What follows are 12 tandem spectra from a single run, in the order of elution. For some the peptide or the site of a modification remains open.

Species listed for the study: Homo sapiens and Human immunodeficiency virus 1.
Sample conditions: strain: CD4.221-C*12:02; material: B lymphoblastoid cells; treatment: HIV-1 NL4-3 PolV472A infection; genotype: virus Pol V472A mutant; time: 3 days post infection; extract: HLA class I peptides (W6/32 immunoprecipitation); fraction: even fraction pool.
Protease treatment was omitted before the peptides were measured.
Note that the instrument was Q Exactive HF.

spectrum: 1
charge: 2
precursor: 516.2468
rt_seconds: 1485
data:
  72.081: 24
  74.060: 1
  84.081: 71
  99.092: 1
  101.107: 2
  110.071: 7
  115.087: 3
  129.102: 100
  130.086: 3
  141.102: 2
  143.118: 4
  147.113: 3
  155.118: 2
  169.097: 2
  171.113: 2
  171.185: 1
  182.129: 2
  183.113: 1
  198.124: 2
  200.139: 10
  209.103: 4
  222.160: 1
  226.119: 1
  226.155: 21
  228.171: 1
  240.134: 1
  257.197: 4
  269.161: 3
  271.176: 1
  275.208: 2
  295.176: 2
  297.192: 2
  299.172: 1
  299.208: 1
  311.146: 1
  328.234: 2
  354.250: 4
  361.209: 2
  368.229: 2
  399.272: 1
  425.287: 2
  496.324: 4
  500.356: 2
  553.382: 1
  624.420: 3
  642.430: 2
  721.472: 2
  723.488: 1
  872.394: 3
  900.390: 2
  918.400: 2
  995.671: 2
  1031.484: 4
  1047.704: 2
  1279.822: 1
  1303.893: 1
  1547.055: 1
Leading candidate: HAMHQTGHL - 0.45
Identified fragments:
imm(T) 74.060
imm(H) 110.071
b_2 209.103
y_2 269.161
a_8 872.394
b_8 900.390
precursor 1031.484

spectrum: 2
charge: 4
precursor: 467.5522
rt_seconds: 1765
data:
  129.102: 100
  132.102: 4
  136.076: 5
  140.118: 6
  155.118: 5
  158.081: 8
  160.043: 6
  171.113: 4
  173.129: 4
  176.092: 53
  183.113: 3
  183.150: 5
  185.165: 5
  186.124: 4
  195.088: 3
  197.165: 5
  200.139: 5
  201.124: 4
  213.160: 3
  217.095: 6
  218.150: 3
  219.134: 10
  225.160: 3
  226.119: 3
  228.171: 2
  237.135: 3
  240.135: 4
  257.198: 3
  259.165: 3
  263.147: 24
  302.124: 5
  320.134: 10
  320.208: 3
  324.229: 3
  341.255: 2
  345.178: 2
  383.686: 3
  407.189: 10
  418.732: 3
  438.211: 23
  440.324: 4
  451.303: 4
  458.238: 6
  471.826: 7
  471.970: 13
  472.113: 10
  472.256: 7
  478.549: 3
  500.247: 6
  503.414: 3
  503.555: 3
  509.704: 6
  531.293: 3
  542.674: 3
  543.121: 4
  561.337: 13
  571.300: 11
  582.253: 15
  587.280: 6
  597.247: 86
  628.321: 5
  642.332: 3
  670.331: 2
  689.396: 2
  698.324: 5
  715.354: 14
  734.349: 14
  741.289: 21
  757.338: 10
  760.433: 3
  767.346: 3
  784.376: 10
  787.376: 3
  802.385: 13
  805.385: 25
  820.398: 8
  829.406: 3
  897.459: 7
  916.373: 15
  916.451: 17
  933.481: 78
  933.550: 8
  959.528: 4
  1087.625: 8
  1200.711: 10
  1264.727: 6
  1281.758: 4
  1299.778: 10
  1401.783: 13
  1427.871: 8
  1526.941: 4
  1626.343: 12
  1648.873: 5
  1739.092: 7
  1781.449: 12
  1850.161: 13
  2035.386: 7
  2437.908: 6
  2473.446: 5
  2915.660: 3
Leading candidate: KIVVKVLKAQAQSQKAK - 0.90
Modified residues: none | Molecular formula: C84H155N25O22 | Precursor mass error: +1.0 ppm | Protein: Large ribosomal subunit protein eL34 (RPL34, P49207) | Residues: 101-117
Identified fragments:
y_1-H2O 129.102
y_2-NH3 201.124
y_2 218.150
b_2-NH3 225.160
b_3-NH3 324.229
b_3 341.255
b_4 440.324
y_15+++ 542.674
y_5 561.337
y_6 689.396
y_7 760.433
y_9 959.528
y_10 1087.625
y_11 1200.711
y_12-H2O 1281.758
y_12 1299.778
y_13 1427.871
y_14 1526.941
y_16 1739.092
Apparently also in the isolation window: KAFSHGSSL (2+, m/z 467.24): y_1 132.102, b_2 200.139, y_2 219.134, y_5 500.247, b_5 571.300, y_6 587.280, b_6 628.321, b_7 715.354, y_7 734.349, b_8 802.385, y_8 805.385

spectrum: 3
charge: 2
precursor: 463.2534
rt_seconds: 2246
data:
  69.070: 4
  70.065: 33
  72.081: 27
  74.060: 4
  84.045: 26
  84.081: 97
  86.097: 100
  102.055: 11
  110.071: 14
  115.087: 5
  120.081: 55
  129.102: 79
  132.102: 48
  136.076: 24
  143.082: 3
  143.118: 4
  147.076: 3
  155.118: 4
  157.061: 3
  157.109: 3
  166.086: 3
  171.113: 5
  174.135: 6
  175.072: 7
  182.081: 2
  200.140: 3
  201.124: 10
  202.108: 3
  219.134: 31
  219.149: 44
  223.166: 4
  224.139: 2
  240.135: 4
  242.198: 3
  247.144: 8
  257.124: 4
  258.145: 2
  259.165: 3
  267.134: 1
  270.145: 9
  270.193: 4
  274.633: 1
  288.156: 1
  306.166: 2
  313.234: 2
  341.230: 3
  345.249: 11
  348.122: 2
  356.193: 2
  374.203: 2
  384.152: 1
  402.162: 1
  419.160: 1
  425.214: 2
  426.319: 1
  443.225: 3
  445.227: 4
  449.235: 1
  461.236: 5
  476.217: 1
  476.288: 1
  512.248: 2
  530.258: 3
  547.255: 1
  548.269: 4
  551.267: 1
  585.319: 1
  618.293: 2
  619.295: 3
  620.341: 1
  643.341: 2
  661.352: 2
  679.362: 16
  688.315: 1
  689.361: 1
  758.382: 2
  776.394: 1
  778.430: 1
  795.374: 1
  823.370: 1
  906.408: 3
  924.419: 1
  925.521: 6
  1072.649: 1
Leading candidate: FVKTGSSSL - 0.99
Modified residues: none | Molecular formula: C41H68N10O14 | Precursor mass error: +0.6 ppm | Protein: Phosphatidylinositol 3,4,5-trisphosphate 5-phosphatase 1 (INPP5D, Q92835) | Residues: 198-206
Identified fragments:
imm(V) 72.081
imm(T) 74.060
imm(K-NH3) 84.081
imm(L/I) 86.097
imm(F) 120.081
y_1 132.102
int. SS-CO 147.076
int. SS-H2O 157.061
int. SS 175.072
y_2-H2O 201.124
y_2 219.134
a_2 219.149
b_2 247.144
y_3-H2O 288.156
y_3 306.166
int. KTGS 374.203
b_4 476.288
y_6 551.267
b_6 620.341
y_7-H2O 661.352
y_7 679.362
b_7-H2O 689.361
b_8-H2O 776.394
y_8 778.430

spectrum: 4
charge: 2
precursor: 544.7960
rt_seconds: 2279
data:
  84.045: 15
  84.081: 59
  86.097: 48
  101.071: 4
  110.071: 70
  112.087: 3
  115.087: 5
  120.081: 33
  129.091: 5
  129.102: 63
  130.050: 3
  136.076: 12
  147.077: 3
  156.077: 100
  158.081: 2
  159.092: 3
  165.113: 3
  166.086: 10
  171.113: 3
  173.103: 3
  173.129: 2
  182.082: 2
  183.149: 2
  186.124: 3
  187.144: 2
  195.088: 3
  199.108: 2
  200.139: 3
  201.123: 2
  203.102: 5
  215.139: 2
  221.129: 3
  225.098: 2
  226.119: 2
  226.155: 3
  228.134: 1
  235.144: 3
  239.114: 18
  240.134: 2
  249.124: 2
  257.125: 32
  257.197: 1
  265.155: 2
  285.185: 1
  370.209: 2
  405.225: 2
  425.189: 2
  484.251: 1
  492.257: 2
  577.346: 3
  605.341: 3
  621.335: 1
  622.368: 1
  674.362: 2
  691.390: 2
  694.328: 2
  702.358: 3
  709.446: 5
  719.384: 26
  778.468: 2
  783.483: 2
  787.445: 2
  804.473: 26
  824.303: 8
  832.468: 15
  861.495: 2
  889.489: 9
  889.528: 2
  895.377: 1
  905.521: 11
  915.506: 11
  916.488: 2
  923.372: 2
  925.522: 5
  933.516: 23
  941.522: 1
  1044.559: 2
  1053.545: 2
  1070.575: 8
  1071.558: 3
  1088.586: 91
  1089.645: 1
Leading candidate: FTRSINITH - 0.99
Modified residues: none | Molecular formula: C48H77N15O14 | Precursor mass error: +0.0 ppm | Protein: Exonuclease 1 (EXO1, Q9UQ84) | Residues: 119-127
Identified fragments:
imm(L/I) 86.097
imm(H) 110.071
imm(R-NH3) 112.087
imm(F) 120.081
y_1 156.077
int. SI-CO 173.129
int. IT-CO 187.144
int. IN-CO 200.139
int. SI 201.123
int. IT 215.139
a_2 221.129
int. IN 228.134
y_2-H2O 239.114
b_2 249.124
y_2 257.125
y_3 370.209
b_3 405.225
y_4 484.251
b_4 492.257
a_5 577.346
b_5 605.341
a_6 691.390
b_6-NH3 702.358
b_6 719.384
a_7 804.473
b_7 832.468
a_8 905.521
b_8-H2O 915.506
b_8-NH3 916.488
b_8 933.516
y_8 941.522
precursor 1088.586

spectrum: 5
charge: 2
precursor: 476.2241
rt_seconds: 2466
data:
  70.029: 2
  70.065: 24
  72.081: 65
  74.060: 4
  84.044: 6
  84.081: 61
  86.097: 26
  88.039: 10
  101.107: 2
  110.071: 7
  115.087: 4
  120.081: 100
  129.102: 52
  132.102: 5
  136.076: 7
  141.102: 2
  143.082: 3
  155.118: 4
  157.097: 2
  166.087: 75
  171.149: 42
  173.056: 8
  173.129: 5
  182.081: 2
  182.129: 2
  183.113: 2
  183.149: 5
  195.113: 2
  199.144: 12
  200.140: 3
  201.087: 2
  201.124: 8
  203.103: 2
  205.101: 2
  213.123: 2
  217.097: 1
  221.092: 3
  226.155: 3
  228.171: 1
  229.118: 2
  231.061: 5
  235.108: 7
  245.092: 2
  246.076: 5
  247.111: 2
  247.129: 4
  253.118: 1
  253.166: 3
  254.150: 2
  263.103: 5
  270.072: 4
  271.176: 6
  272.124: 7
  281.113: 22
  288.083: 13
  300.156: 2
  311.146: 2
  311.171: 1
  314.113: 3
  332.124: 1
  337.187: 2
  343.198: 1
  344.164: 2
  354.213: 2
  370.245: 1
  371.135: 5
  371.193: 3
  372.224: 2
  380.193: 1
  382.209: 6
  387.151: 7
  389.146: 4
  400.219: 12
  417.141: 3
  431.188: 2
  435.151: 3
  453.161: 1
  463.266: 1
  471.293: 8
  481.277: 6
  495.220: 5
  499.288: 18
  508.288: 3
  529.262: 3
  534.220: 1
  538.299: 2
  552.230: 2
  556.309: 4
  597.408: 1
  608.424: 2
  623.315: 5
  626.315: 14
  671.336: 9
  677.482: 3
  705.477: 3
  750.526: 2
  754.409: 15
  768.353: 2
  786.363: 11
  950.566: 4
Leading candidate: KAAEVGDDF - 0.99
Modified residues: none | Molecular formula: C41H62N10O16 | Precursor mass error: -0.9 ppm | Protein: CAP-Gly domain-containing linker protein 2 (CLIP2, Q9UDT6) | Residues: 67-75
Identified fragments:
imm(V) 72.081
imm(E-H2O) 84.044
imm(K-NH3) 84.081
imm(D) 88.039
a_1 101.107
int. AA-CO 115.087
imm(F) 120.081
int. VG-CO 129.102
int. AA 143.082
int. VG 157.097
y_1 166.087
int. GD 173.056
b_2-H2O 182.129
b_2-NH3 183.113
b_2 200.140
int. AE 201.087
int. EV-CO 201.124
int. EV 229.118
int. DD 231.061
b_3-H2O 253.166
b_3-NH3 254.150
y_2-H2O 263.103
b_3 271.176
int. AAE 272.124
y_2 281.113
int. GDD 288.083
int. AEV 300.156
int. AAEV 371.193
a_4 372.224
b_4-H2O 382.209
int. VGDD 387.151
b_4 400.219
y_4-H2O 435.151
y_4 453.161
a_5 471.293
b_5-H2O 481.277
b_5 499.288
y_5-H2O 534.220
b_6-H2O 538.299
y_5 552.230
b_6 556.309
b_7 671.336
b_8-H2O 768.353
b_8 786.363

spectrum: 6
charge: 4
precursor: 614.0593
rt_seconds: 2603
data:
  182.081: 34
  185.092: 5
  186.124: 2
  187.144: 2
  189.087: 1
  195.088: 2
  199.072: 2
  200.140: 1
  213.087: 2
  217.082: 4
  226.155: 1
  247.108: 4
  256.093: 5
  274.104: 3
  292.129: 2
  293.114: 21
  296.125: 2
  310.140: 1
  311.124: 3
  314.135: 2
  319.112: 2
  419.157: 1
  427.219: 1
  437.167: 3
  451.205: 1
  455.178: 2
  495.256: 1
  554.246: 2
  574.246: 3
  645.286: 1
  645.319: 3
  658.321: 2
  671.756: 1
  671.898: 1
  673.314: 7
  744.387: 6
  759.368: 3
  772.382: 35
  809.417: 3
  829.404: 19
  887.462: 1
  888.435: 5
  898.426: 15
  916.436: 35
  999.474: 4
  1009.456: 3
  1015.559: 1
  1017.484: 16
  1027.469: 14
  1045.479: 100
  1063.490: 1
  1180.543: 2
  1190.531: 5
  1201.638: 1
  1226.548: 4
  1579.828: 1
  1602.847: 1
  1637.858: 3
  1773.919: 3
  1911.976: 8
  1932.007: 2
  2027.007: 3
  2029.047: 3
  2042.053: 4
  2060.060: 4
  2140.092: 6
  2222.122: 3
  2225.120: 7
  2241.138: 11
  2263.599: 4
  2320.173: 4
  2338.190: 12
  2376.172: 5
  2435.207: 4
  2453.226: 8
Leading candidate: DPTLDHHWHLWKKTYGKQY - 0.99
Modified residues: none | Molecular formula: C116H161N31O29 | Precursor mass error: +0.2 ppm | Protein: Cathepsin S (CTSS, P25774) | Residues: 21-39
Identified fragments:
y_1 182.081
a_2 185.092
b_2 213.087
y_2-H2O 292.129
y_2-NH3 293.114
b_3-H2O 296.125
y_2 310.140
b_3 314.135
b_4 427.219
y_4 495.256
y_5 658.321
y_6 759.368
y_7 887.462
y_8 1015.559
y_9 1201.638
y_12 1637.858
y_14 1911.976
y_15 2027.007
y_16 2140.092
y_17 2241.138
y_18-H2O 2320.173
y_18 2338.190
precursor 2453.226

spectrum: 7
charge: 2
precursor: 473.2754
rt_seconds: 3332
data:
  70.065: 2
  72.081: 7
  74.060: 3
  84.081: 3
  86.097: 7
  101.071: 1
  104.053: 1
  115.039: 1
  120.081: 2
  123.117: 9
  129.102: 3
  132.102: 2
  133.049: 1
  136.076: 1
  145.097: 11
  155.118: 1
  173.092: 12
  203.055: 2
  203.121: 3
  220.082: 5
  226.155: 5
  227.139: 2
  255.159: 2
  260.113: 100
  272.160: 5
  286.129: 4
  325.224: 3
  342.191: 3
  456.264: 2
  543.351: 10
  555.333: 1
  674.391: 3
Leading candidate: TAVMPKVSL - 0.99
Modified residues: none | Molecular formula: C42H76N10O12S | Precursor mass error: -0.3 ppm | Protein: S phase cyclin A-associated protein in the endoplasmic reticulum (SCAPER, Q9BY12) | Residues: 279-287
Identified fragments:
imm(P) 70.065
imm(V) 72.081
a_1 74.060
imm(K-NH3) 84.081
imm(L/I) 86.097
imm(M) 104.053
y_1 132.102
a_2 145.097
b_2 173.092
b_3 272.160
int. PKV 325.224
int. VMPK 456.264
y_5 543.351
y_6 674.391

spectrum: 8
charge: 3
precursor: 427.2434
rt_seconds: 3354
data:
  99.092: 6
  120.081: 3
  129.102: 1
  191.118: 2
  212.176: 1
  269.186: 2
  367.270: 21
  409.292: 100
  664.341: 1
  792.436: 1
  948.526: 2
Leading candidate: AFIGVKFRNDL - 0.90
Modified residues: none | Molecular formula: C60H94N16O15 | Precursor mass error: -0.1 ppm | Protein: C-C chemokine receptor type 7 (CCR7, P32248) | Residues: 327-337
Identified fragments:
imm(F) 120.081
a_2 191.118
y_5 664.341
y_6 792.436
y_8 948.526

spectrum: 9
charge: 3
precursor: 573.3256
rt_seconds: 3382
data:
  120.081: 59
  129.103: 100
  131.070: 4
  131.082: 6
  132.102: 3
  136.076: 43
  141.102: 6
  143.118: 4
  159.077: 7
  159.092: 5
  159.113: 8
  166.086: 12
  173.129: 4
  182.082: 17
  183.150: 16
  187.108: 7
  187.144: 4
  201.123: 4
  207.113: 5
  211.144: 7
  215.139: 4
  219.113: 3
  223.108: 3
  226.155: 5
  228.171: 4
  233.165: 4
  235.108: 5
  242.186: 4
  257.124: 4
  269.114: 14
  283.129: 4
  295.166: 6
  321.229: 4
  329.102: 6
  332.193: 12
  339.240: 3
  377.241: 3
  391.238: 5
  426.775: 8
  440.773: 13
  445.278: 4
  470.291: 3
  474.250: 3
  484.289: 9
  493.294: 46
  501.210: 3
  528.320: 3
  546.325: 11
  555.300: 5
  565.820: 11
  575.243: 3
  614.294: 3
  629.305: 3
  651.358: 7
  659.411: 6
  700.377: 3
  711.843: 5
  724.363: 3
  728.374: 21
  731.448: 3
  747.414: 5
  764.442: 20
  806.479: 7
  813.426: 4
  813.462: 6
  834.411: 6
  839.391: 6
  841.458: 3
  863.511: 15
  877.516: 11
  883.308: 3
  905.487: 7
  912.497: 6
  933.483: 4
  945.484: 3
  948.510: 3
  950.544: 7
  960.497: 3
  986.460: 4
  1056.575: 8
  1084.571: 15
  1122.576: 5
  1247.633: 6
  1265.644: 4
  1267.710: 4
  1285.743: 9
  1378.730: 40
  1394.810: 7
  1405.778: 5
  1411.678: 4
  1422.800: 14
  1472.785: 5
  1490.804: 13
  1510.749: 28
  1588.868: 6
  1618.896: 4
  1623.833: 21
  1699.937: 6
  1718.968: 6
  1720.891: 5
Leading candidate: VKEFSHIAFLTIKGAG - 0.99
Modified residues: none | Molecular formula: C81H128N20O21 | Precursor mass error: -0.8 ppm | Protein: Lysosomal protective protein (CTSA, P10619) | Residues: 441-456
Identified fragments:
imm(F) 120.081
b_2-NH3 211.144
b_2 228.171
y_4 332.193
y_5 445.278
y_6-H2O 528.320
y_6 546.325
y_7 659.411
a_6 700.377
b_6 728.374
y_8 806.479
b_15-NH3++ 813.462
b_7 841.458
y_9 877.516
b_8 912.497
y_14-H2O 1472.785
y_14 1490.804
y_15 1618.896

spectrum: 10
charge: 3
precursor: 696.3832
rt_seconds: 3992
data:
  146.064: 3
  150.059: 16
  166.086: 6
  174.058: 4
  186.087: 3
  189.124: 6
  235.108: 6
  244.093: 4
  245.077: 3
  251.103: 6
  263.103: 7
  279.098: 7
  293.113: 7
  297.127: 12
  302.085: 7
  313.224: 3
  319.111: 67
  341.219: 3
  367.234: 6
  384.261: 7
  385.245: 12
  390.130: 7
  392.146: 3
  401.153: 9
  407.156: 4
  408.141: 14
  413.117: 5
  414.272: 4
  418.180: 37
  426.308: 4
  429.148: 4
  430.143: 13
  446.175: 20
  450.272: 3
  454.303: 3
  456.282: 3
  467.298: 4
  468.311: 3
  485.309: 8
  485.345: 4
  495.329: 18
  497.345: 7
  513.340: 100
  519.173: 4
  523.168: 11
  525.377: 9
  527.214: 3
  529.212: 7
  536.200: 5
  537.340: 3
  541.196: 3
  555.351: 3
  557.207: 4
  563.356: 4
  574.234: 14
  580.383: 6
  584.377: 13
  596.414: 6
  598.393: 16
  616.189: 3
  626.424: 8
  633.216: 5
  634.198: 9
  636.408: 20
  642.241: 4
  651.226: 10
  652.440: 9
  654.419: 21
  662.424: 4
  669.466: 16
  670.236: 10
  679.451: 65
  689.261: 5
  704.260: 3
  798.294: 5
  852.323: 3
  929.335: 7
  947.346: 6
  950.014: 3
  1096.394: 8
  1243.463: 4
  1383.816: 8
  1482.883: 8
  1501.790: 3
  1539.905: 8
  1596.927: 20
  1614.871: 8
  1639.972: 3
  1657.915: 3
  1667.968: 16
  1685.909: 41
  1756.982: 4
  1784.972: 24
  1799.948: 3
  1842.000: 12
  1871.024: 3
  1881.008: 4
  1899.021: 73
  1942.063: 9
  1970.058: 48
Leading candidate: (ac)-MEPSSKKLTGRLMLAVGGAV - 0.90
Modified residues: acetylation on the N-terminus | Molecular formula: C90H159N25O27S2 | Precursor mass error: -0.0 ppm | Protein: Solute carrier family 2, facilitated glucose transporter member 1 (SLC2A1, P11166) | Residues: 1-20
Identified fragments:
a_1 146.064
b_1 174.058
int. GGA 186.087
y_2 189.124
int. LAVG 341.219
b_18++ 950.014
b_13 1501.790
b_14 1614.871
a_15 1657.915
b_15 1685.909
a_16 1756.982
b_16 1784.972
b_17 1842.000
a_18 1871.024
b_18-H2O 1881.008
b_18 1899.021
a_19 1942.063
b_19 1970.058

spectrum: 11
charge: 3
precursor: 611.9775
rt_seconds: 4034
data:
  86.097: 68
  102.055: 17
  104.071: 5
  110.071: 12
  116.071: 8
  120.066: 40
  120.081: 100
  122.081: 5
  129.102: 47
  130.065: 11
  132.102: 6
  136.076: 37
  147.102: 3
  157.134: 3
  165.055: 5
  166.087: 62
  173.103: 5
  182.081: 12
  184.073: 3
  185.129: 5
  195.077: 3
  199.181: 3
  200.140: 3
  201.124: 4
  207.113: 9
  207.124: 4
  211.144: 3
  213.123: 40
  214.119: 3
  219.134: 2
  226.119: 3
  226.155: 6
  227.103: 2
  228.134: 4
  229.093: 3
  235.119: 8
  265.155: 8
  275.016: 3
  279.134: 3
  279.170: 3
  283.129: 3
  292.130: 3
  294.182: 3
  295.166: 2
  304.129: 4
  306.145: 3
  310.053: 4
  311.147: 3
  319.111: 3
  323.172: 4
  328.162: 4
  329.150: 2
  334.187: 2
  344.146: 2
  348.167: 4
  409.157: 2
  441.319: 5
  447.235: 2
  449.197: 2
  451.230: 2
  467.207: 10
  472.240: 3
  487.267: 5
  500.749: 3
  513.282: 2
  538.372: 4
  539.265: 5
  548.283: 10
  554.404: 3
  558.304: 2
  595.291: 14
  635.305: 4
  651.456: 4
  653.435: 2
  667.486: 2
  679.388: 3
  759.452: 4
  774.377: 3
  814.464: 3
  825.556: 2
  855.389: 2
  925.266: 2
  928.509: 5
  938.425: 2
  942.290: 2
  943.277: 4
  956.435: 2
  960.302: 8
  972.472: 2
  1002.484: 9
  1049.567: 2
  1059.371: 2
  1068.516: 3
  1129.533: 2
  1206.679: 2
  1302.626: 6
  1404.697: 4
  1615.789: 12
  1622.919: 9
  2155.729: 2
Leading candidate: NPKFASEFFPHVVDVT - 0.99
Modified residues: none | Molecular formula: C87H124N20O24 | Precursor mass error: +0.5 ppm | Protein: Metalloreductase STEAP2 (STEAP2, Q8NFT2) | Residues: 62-77
Identified fragments:
y_1-H2O 102.055
imm(H) 110.071
y_1 120.066
imm(F) 120.081
b_2-NH3 195.077
y_2-H2O 201.124
y_2 219.134
int. FAS 306.145
b_6++ 323.172
int. PHV 334.187
int. HVVD 451.230
b_4 487.267
int. PHVVD 548.283
b_5 558.304
b_7 774.377
b_9 1068.516
b_11 1302.626
b_14 1615.789
Apparently also in the isolation window: KDLDYYGTLLKKLAPP (3+, m/z 612.35): y_1 116.071, y_2 213.123, b_4 472.240, b_5 635.305, y_6 653.435, b_7 855.389, b_8 956.435, b_14 1622.919

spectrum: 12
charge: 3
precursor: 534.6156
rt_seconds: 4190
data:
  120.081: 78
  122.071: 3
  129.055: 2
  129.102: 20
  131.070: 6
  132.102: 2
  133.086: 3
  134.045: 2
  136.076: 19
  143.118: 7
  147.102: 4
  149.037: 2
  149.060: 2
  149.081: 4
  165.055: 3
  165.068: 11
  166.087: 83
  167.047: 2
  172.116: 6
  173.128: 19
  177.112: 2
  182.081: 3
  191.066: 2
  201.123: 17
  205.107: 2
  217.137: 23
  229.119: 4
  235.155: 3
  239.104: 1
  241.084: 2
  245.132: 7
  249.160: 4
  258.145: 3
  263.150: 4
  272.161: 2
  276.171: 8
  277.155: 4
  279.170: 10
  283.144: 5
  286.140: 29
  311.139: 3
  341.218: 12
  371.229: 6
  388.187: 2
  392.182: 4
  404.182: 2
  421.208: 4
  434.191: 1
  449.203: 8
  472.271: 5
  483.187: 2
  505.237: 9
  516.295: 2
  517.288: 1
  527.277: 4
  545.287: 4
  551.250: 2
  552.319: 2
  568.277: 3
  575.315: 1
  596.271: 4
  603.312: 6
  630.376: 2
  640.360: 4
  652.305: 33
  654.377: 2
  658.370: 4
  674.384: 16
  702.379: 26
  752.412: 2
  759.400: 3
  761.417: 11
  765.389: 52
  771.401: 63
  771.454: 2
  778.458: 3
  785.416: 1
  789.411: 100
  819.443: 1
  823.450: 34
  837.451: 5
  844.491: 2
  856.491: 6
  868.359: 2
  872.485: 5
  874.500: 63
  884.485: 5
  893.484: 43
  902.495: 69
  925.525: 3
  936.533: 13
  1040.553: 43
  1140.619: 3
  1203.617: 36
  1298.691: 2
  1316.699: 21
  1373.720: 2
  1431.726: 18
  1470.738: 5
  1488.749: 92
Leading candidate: LGDIYFKLFRASGD - 0.99
Modified residues: none | Molecular formula: C75H112N18O21 | Precursor mass error: +0.0 ppm | Protein: Cation-independent mannose-6-phosphate receptor (IGF2R, P11717) | Residues: 2150-2163
Identified fragments:
imm(F) 120.081
y_1 134.045
imm(Y) 136.076
a_2 143.118
y_2 191.066
a_3 258.145
b_3 286.140
int. DIY 392.182
int. GDIY 449.203
y_5 505.237
int. IYFK 552.319
y_6 652.305
y_7 765.389
b_7-H2O 819.443
b_7 837.451
y_8 893.484
y_9 1040.553
y_10 1203.617
y_11-H2O 1298.691
y_11 1316.699
y_12 1431.726
y_13-H2O 1470.738
y_13 1488.749